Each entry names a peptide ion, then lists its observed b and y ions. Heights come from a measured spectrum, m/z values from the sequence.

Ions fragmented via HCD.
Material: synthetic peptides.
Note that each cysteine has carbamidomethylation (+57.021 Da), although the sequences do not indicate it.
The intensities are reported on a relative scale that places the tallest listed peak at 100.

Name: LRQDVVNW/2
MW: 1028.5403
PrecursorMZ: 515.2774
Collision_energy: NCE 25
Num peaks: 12
205.0972 57 y1
270.1924 2 b2
306.6768 4 b5 2+
319.1401 45 y2
356.2110 3 b6 2+
398.2510 1 b3
413.2325 3 b7 2+
418.2085 4 y3
513.2780 12 b4
612.3464 49 b5
711.4148 100 b6
825.4577 83 b7

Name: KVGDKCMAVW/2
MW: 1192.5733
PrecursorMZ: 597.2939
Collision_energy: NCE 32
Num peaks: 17
205.0972 100 y1
228.1707 11 b2
285.1921 1 b3
304.1656 37 y2
344.6760 2 b6 2+
400.2191 25 b4
410.1962 9 b7 2+
445.7148 32 b8 2+
495.2490 28 b9 2+
528.3140 15 b5
688.3447 10 b6
794.3688 3 y6
819.3851 18 b7
890.4222 70 b8
966.4172 17 y8
989.4907 74 b9
1065.4856 8 y9

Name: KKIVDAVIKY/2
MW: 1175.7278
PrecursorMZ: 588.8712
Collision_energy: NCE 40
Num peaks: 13
182.0812 47 y1
257.1972 41 b2
310.1761 100 y2
370.2813 29 b3
423.2602 12 y3
469.3497 29 b4
584.3766 12 b5
593.3657 12 y5
655.4138 47 b6
754.4822 65 b7
807.4611 6 y7
867.5662 24 b8
920.5452 12 y8

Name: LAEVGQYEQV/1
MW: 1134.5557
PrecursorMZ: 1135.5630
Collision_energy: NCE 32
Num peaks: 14
118.0863 4 y1
185.1284 52 b2
246.1448 38 y2
314.1711 100 b3
375.1874 9 y3
413.2395 44 b4
470.2609 19 b5
538.2507 13 y4
598.3195 45 b6
666.3093 6 y5
723.3308 9 y6
761.3828 32 b7
822.3992 5 y7
890.4254 20 b8

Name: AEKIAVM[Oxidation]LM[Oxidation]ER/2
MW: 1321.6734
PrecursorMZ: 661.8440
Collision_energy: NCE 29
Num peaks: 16
175.1190 13 y1
201.0870 11 b2
329.1819 30 b3
442.2660 66 b4
451.1969 3 y3
513.3031 21 b5
561.8041 61 y9 2+
564.2810 9 y4
612.3715 5 b6
626.3254 10 y10 2+
711.3164 26 y5
810.3848 34 y6
881.4219 100 y7
994.5060 44 y8
1122.6010 4 y9
1148.5690 3 b10

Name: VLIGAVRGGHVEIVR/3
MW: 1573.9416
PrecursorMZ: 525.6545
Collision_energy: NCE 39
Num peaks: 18
175.1190 26 y1
213.1598 25 b2
274.1874 3 y2
376.7243 1 y6 2+
387.2714 10 y3
433.7458 2 y8 2+
511.7963 2 y9 2+
516.3140 7 y4
561.3306 4 y10 2+
596.8491 7 y11 2+
615.3824 5 y5
625.3598 90 y12 2+
681.9019 100 y13 2+
738.4439 25 y14 2+
752.4413 2 y6
809.4628 2 y7
866.4843 11 y8
1188.6848 2 b12

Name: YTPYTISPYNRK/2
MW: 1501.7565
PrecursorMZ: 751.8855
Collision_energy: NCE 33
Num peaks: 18
265.1183 19 b2
362.1711 45 b3
382.7061 4 y6 2+
417.2568 1 y3
439.2481 1 y7 2+
489.7720 12 y8 2+
525.2344 1 b4
571.3036 10 y9 2+
580.3202 1 y4
619.8300 83 y10 2+
626.2820 1 b5
670.3539 9 y11 2+
677.3729 60 y5
764.4050 100 y6
877.4890 52 y7
978.5367 84 y8
1141.6000 26 y9
1238.6528 51 y10

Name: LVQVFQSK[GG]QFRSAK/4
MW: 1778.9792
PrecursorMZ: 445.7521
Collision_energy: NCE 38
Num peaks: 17
147.1128 46 y1
213.1598 34 b2
218.1499 15 y2
305.1819 20 y3
341.2183 53 b3
440.2867 8 b4
461.2831 36 y4
489.7776 12 y7 2+
533.2936 49 y8 2+
597.3229 18 y9 2+
608.3515 69 y5
670.8571 26 y10 2+
720.3913 17 y11 2+
736.4100 100 y6
978.5479 23 y7
1065.5800 64 y8
1193.6385 16 y9

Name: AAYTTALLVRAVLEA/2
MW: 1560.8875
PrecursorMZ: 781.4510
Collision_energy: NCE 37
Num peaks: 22
143.0815 21 b2
219.0975 11 y2
306.1448 29 b3
332.1816 10 y3
407.1925 15 b4
502.2871 2 y5
508.2402 6 b5
530.8111 4 b10 2+
579.2773 9 b6
658.3882 44 y6
692.3614 7 b7
757.4567 69 y7
870.5407 85 y8
983.6248 100 y9
1054.6619 81 y10
1060.6150 23 b10
1131.6521 23 b11
1155.7096 73 y11
1230.7205 23 b12
1256.7573 51 y12
1343.8046 7 b13
1419.8206 6 y13

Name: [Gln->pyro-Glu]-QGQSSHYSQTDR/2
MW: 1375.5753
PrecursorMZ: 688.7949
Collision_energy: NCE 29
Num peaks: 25
169.0608 2 b2
175.1190 47 y1
290.1459 8 y2
297.1194 44 b3
384.1514 9 b4
391.1936 21 y3
453.7068 50 y7 2+
471.1834 2 b5
497.2229 24 y8 2+
519.2521 18 y4
540.7389 27 y9 2+
544.2256 2 b10 2+
604.7682 5 y10 2+
606.2842 100 y5
608.2423 57 b6
633.2789 2 y11 2+
769.3475 99 y6
771.3057 37 b7
858.3376 11 b8
906.4064 40 y7
986.3962 7 b9
993.4385 17 y8
1080.4705 8 y9
1087.4440 3 b10
1202.4708 16 b11

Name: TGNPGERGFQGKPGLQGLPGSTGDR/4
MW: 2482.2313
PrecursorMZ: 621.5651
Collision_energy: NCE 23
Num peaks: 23
159.0764 10 b2
175.1190 1 y1
273.1194 18 b3
345.1643 71 y7 2+
401.7063 1 y8 2+
522.7465 1 b10 2+
535.2471 2 y5
561.2850 7 b17 3+
592.2686 7 y6
598.9797 19 b18 3+
627.8255 2 y13 2+
689.3213 70 y7
705.3628 10 y21 3+
720.3837 1 y15 2+
732.0381 2 b23 3+
737.7137 100 y22 3+
775.7280 14 y23 3+
784.4130 1 y16 2+
794.7352 7 y24 3+
841.4239 18 b17 2+
859.4268 1 y9
897.9659 24 b18 2+
1044.4857 1 b10